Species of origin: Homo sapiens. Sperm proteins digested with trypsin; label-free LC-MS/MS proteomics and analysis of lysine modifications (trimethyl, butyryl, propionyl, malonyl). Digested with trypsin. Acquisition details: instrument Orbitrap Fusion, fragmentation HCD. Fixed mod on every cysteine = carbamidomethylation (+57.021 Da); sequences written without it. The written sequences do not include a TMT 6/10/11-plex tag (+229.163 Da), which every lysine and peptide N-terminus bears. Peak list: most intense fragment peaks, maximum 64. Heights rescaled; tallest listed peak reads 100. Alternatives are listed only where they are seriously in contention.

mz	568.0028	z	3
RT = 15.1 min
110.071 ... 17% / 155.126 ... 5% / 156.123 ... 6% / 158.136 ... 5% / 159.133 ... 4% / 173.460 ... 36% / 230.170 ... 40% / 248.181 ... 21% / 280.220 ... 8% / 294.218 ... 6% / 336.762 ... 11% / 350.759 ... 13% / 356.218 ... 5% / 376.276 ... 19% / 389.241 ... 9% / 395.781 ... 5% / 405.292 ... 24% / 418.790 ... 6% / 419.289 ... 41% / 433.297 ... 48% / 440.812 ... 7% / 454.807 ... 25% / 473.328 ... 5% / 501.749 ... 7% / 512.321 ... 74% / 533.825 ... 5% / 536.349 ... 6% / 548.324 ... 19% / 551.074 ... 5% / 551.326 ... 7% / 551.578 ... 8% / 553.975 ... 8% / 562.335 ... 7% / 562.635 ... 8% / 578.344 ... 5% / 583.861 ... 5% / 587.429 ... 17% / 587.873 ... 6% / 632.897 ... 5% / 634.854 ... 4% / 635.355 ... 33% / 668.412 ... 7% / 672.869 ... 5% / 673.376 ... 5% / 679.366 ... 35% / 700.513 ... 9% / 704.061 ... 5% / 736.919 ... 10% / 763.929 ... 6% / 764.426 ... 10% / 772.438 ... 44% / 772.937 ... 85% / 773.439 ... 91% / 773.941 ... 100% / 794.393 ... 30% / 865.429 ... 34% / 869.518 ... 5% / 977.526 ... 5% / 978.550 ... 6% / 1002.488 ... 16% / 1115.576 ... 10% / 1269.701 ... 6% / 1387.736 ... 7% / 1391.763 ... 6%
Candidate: KIHADMDGK
Probability correct: 99%
Calculated mass: 1700.9852 Da; Mass error: +0.8 ppm; Explained intensity: 44%; Backbone bonds with an ion: 8 of 8; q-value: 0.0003; Source protein: PH and SEC7 domain-containing protein 3 (PSD3, Q9NYI0); Position in protein: 795-803; Organism: Homo sapiens
Identified fragments: 110.07 (imm. H), 230.17 (whole tag), 294.22 (b(1)++), 350.76 (b(2)++), 376.28 (y(1)), 419.29 (b(3)++), 433.30 (y(2)), 454.81 (b(4)++), 501.75 (y(7)++), 512.32 (b(5)++), 548.32 (y(3)), 587.43 (b(1)), 635.36 (b(7)++), 679.37 (y(4)), 700.51 (b(2)), 794.39 (y(5)), 865.43 (y(6)), 1002.49 (y(7)), 1115.58 (y(8)), 1269.70 (b(7))